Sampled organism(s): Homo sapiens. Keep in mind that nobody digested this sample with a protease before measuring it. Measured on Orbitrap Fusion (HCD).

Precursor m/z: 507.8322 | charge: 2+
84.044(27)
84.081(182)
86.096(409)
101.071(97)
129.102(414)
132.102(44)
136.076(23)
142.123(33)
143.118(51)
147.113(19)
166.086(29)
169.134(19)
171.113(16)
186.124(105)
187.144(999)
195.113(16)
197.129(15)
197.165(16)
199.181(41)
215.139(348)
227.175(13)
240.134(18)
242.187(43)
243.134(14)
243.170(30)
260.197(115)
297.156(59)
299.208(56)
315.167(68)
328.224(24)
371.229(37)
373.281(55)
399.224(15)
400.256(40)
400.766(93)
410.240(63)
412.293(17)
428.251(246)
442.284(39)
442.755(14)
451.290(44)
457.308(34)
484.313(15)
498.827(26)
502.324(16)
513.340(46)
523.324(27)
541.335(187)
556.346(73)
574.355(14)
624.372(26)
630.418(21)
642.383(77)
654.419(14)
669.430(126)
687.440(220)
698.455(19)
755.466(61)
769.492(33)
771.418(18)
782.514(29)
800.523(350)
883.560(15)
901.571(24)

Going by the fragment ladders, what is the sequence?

Precursor record: m/z 507.8322 | charge 2+ | neutral mass 1013.650 Da.

y series read C-terminus first; origin at water plus a proton (19.018):
y1 132.102: +113.084 = L/I
y2 260.197: +128.095 = K
y3 373.281: +113.084 = L/I
y4 502.324: +129.043 = E
y5 630.418: +128.094 = K
y6 687.440: +57.022 = G
y7 800.523: +113.083 = L/I
Beyond the last y ion, up to the whole peptide (MH+): 214.13 = possibly L/I + T

Stepping through the b ions from the N-terminus, beginning from a proton (1.007):
b2 215.139: +214.132 = possibly L/I + T
b3 328.224: +113.085 = L/I
b5 513.340: +185.116 = possibly G + K
b6 642.383: +129.043 = E
b7 755.466: +113.083 = L/I
b8 883.560: +128.094 = K
From the last b ion up to MH+ less water: 113.09 = L/I

Partial sequence: [214.132]LGKELKL. L stands for leucine or isoleucine, which have the same mass.

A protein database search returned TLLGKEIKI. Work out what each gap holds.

TL accounts for the 214.132 gap (calc. 214.132).
Whole peptide: calculated 1013.648 Da, measured 1013.650.

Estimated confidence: firm, 99%
Peaks accounted for:
* 132.10 = y1
* 260.20 = y2
* 373.28 = y3
* 502.32 = y4
* 630.42 = y5
* 687.44 = y6
* 800.52 = y7
* 400.77 = y7²⁺
* 457.31 = y8²⁺
* 215.14 = b2
* 328.22 = b3
* 513.34 = b5
* 642.38 = b6
* 755.47 = b7
* 883.56 = b8
* 442.28 = b8²⁺
* 242.19 = y2-H2O
* 243.17 = y2-NH3
* 484.31 = y4-H2O
* 669.43 = y6-H2O
* 782.51 = y7-H2O
* 197.13 = b2-H2O
* 624.37 = b6-H2O
* 187.14 = a2
* 498.83 = prec-H2O²⁺
* 143.12 = internal LG-CO
* 171.11 = internal LG
* 186.12 = internal GK
* 199.18 = internal LL-CO
* 227.18 = internal LL
* 243.13 = internal EI
* 297.16 = internal GKE-H2O
* 299.21 = internal LGK
* 315.17 = internal GKE
* 371.23 = internal KEI
* 412.29 = internal LLGK
* 428.25 = internal LGKE
* 84.04 = Imm-E-H2O
* 84.08 = Imm-K-NH3
* 86.10 = Imm-L/I